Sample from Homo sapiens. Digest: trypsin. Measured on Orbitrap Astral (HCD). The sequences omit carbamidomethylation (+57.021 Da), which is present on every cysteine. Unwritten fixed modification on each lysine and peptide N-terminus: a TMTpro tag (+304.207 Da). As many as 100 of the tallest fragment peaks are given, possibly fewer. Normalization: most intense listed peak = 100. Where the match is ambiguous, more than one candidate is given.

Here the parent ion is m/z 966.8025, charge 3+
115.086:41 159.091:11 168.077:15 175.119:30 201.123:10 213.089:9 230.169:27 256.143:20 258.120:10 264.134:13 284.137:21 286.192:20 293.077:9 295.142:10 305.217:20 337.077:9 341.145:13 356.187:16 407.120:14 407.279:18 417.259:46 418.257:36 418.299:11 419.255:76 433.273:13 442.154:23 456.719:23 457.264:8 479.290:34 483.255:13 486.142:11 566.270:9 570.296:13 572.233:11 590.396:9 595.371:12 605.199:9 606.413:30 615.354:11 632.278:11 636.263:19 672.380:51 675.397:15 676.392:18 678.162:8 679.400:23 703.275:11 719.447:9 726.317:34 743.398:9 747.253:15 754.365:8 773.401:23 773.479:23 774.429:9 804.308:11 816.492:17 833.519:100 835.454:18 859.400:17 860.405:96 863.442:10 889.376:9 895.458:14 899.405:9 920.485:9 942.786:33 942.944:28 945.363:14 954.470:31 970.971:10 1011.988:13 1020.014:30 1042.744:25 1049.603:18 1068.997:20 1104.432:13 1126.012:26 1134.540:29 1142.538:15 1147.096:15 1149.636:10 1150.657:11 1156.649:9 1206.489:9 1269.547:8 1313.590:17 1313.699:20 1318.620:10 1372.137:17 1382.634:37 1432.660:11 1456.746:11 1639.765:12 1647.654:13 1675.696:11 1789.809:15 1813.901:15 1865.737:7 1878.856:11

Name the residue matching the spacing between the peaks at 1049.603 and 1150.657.
Delta = 101.054; match: threonine (T) (residue mass 101.048).

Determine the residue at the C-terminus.
It is arginine (R).

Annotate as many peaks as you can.
immonium W = 159.09, y1 = 175.12, tag ion = 305.22, int. DPQ = 341.15, y4^2 = 417.26, b1 = 419.26, int. PDND = 442.15, int. PQGPW = 566.27, y2-NH3 = 590.40, y3-NH3 = 719.45, int. DPEK = 774.43, y4-NH3 = 816.49, y4 = 833.52, b5 = 860.41, y14^2 = 1020.01, y6 = 1049.60, y15-NH3^2 = 1069.00, y16-NH3^2 = 1126.01, y16^2 = 1134.54, b8 = 1142.54, y7 = 1150.66, y8 = 1313.70, y12 = 1813.90

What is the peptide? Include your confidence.
NPDNDPQGPWCYTTDPEKR - confident

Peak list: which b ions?
b1, b5 and b8.

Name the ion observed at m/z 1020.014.
At m/z 1020.014: y14^2, corresponding to the last 14 residues (PQGPWCYTTDPEKR), charge 2+.